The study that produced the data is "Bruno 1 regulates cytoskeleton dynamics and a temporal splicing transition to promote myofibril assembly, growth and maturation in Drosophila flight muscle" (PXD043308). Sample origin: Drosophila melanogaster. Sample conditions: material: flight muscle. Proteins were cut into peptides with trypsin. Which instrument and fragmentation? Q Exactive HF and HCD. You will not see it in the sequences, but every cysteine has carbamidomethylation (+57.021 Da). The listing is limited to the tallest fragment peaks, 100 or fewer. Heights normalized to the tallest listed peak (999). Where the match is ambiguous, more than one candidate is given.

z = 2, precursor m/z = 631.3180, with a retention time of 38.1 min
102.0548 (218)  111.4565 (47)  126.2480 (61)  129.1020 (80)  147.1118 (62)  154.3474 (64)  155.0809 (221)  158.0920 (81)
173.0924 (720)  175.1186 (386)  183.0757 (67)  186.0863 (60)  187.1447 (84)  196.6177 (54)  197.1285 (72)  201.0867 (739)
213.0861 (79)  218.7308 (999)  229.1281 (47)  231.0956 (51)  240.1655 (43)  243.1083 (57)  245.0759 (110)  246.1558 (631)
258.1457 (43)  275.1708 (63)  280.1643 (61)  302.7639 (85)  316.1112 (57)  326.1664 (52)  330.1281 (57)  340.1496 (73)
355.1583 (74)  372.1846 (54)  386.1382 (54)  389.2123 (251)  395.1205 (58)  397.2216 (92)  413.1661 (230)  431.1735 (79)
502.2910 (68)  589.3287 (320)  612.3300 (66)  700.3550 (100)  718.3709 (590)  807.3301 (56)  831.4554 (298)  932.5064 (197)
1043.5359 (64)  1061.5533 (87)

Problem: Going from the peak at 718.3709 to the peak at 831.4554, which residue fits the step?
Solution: Between the peaks lies a gap of 113.0845, matching leucine or isoleucine (L/I), for which the residue mass is 113.0841.

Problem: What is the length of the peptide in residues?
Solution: A total of 11 residues.

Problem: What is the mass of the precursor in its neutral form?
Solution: Mass (neutral) 1260.621 Da, computed as (m/z − 1.00728) × 2.

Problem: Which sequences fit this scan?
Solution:
#1 AEETIESLNQK	very high, 99%

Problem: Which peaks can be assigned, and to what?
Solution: {"147.1118": "y1", "275.1708": "y2", "389.2123": "y3", "502.2910": "y4", "589.3287": "y5", "718.3709": "y6", "831.4554": "y7", "932.5064": "y8", "1061.5533": "y9", "201.0867": "b2", "330.1281": "b3", "431.1735": "b4", "129.1020": "y1-18", "258.1457": "y2-17", "372.1846": "y3-17", "700.3550": "y6-18", "1043.5359": "y9-18", "183.0757": "b2-18", "413.1661": "b4-18", "173.0924": "a2", "213.0861": "internal-ET-18", "231.0956": "internal-ET", "243.1083": "internal-NQ", "102.0548": "imm(E)"}

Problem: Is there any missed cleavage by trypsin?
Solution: None.